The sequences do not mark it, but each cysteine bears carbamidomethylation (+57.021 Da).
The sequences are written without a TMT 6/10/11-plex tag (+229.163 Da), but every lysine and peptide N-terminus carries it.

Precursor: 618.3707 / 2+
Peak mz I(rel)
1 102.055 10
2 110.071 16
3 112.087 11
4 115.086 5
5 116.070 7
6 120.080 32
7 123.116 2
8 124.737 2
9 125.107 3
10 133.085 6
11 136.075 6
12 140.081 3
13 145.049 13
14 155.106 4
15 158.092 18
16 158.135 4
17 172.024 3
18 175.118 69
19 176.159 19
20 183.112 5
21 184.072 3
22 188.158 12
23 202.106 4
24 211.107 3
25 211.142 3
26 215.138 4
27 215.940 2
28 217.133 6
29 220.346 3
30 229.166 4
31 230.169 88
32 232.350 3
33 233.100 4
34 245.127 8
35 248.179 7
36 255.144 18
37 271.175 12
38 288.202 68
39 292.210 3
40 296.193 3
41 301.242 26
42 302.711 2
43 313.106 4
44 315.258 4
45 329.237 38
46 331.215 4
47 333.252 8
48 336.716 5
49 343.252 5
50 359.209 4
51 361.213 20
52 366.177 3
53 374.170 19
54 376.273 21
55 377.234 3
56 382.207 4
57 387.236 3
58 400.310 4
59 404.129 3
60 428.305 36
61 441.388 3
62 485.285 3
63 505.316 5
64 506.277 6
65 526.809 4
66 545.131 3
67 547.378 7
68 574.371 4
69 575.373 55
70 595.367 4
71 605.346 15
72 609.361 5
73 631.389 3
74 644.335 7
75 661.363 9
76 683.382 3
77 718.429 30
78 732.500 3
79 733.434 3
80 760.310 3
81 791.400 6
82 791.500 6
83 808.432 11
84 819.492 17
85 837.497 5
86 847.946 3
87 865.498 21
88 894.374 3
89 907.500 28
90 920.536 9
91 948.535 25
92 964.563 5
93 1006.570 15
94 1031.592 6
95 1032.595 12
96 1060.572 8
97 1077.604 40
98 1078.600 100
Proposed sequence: VVFPFELR
Reliability: 0.98
Also possible: none in contention
Modifications: only the fixed ones
Molecular formula: C58[13C]4H95N12[15N]O13
Calculated mass: 1234.7277 Da
Intensity explained: 51%
Bonds covered: 6 of 7
Matched peaks: 175.118 y1 +R, 288.202 y2 +L, 661.363 y5 +PFE, 808.432 y6 +F, 907.500 y7 +V, 329.237 b1 +V, 428.305 b2 +V, 575.373 b3 +F, 819.492 b5 +PF, 948.535 b6 +E, 158.092 y1-NH3, 271.175 y2-NH3, 644.335 y5-NH3, 791.400 y6-NH3, 301.242 a1, 400.310 a2, 547.378 a3, 791.500 a5, 920.536 a6, 609.361 precursor-H2O++, 374.170 PFE internal, 102.055 Imm-E, 112.087 Imm-R-NH3, 120.080 Imm-F, 230.169 tag ion

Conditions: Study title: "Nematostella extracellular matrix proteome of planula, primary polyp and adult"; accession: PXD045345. Sample organism: Nematostella vectensis. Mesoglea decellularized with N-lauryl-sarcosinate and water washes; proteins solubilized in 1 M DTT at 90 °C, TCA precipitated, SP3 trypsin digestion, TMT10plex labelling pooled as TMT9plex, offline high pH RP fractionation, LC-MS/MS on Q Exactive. The sample: material: decellularized mesoglea (extracellular matrix). Cleaved with trypsin. Acquired on Q Exactive.